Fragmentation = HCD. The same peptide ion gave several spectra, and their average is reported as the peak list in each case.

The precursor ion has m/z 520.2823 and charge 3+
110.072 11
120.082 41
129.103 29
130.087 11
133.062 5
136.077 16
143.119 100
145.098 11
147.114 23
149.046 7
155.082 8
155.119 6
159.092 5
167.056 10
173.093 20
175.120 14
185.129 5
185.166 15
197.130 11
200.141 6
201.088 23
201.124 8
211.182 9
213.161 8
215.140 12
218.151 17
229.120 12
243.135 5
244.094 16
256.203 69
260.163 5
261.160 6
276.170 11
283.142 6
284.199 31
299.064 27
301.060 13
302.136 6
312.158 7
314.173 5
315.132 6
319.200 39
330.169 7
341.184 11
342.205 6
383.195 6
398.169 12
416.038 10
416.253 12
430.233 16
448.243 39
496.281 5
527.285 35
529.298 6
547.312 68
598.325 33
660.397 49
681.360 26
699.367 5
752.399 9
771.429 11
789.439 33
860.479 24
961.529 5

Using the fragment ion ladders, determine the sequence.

The precursor is at m/z 520.2823, its charge is 3+, and its neutral mass is 1557.825 Da.

Here is the y series, read from the C-terminus and starting from water plus a proton (19.018):
y1 147.114: +128.096 = K
y2 218.151: +71.037 = A
y3 319.200: +101.049 = T
y4 448.243: +129.043 = E
y5 547.312: +99.069 = V
y6 660.397: +113.085 = L/I
y7 789.439: +129.042 = E
y8 860.479: +71.040 = A
y9 961.529: +101.050 = T
Subtracting the last y ion from MH+: 597.30 = a stretch that the mass alone does not identify

Series: b; read from: N-terminus; start: a proton (1.007):
b ion 284.199: +283.192 = a stretch that the mass alone does not identify
b ion 527.285: +243.086 = a gap, perhaps D + Q, or E + N, or G + W
b ion 598.325: +71.040 = A
b ion 699.367: +101.042 = T

Together the steps give <283.192><243.086>ATAELVETAK, with each open stretch written as its mass. Any L could be I.

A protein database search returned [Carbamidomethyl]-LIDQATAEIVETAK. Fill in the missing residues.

[Carbamidomethyl]-LI accounts for the 283.192 gap (calc. 283.190).
DQ accounts for the 243.086 gap (calc. 243.086).
Total: 1557.825 Da calculated, 1557.825 Da from the precursor.

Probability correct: 0.98
Interpreted peaks:
129.10,y1-H2O
130.09,y1-NH3
143.12,a1
145.10,internal-AT-CO
147.11,y1
155.08,internal-AT-H2O
173.09,internal-AT
185.17,internal-IV-CO
200.14,y2-H2O
201.09,internal-AE
201.12,y2-NH3
213.16,internal-IV
215.14,internal-EI-CO
218.15,y2
229.12,internal-ID
243.14,internal-EI
244.09,internal-DQ
256.20,a2
284.20,b2
302.14,internal-TAE
312.16,internal-VET-H2O
314.17,internal-AEI
315.13,internal-DQA
319.20,y3
330.17,internal-VET
342.21,internal-EIV
430.23,y4-H2O
448.24,y4
527.29,b4
529.30,y5-H2O
547.31,y5
598.33,b5
660.40,y6
681.36,b6-H2O
699.37,b6
752.40,b7-H2O
771.43,y7-H2O
789.44,y7
860.48,y8
961.53,y9